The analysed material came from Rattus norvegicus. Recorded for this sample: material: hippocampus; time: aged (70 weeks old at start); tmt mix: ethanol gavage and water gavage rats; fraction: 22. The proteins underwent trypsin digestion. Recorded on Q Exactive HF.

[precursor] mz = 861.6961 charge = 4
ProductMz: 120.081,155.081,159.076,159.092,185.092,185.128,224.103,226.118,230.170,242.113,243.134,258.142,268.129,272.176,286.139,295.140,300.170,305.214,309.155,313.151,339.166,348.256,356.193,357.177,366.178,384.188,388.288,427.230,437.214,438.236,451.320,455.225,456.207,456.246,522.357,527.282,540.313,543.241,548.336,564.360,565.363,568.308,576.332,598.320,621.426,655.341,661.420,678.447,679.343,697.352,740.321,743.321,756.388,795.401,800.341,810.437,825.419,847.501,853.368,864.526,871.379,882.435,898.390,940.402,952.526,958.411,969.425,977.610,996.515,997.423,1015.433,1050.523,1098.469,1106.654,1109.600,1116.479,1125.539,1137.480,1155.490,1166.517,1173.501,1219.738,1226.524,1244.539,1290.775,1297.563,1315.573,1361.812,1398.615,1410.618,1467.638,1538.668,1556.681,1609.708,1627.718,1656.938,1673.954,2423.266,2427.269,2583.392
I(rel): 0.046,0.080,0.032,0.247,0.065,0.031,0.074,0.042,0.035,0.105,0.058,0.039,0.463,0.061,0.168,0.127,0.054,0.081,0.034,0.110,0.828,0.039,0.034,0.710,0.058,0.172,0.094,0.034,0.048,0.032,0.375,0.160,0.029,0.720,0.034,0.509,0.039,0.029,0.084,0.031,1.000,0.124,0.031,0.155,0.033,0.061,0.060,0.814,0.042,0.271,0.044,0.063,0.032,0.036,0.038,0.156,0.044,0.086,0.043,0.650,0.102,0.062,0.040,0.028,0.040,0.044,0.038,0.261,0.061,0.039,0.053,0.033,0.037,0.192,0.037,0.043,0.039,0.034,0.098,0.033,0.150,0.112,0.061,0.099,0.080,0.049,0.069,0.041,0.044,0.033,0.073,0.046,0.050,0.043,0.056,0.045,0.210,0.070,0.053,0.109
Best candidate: [+42.0106]-AATAVAAGTGSPAGTESAEGAPGSAAALELWLNK[+304.2071] (confidence 0.99)
Mods: acetylation on the N-terminus and a TMTpro tag on K34; Formula: C143[13C]7H240N38[15N]2O52; Mass error: +0.4 ppm; Intensity explained: 74%; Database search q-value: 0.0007; Source protein: Golgi associated, gamma adaptin ear containing, ARF binding protein 2, isoform CRA_a (Gga2, A6I8V4); Residues: 2-35; Taxon: Rattus norvegicus; Observed mass: 3442.755 Da; Residues whose order the peaks leave open: A1-A2, G10-A21, P22-A25
Fragment matches:
y1 451.32
y2 565.36
y3 678.45
y4 864.53
y5 977.61
y6 1106.65
y7 1219.74
y8 1290.78
y9 1361.81
y13 1673.95
b2 185.09
b3 286.14
b4 357.18
b5 456.25
b6 527.28
b7 598.32
b8 655.34
b9 756.39
y2-NH3 548.34
y3-NH3 661.42
y4-NH3 847.50
y13-NH3 1656.94
b3-H2O 268.13
b4-H2O 339.17
b5-H2O 438.24
b10-H2O 795.40
b11-H2O 882.44
b13-H2O 1050.52
a3 258.14
internal PG 155.08
internal GT 159.08
internal AL 185.13
internal GSP-H2O 224.10
internal PAG 226.12
internal GSP 242.11
internal LE 243.13
internal LW-CO 272.18
internal LW 300.17
internal GSPA 313.15
internal PGSAA 384.19
internal PGSAAA 455.23
internal PAGTE 456.21
internal PAGTES 543.24
imm. W 159.09
intact tag 305.21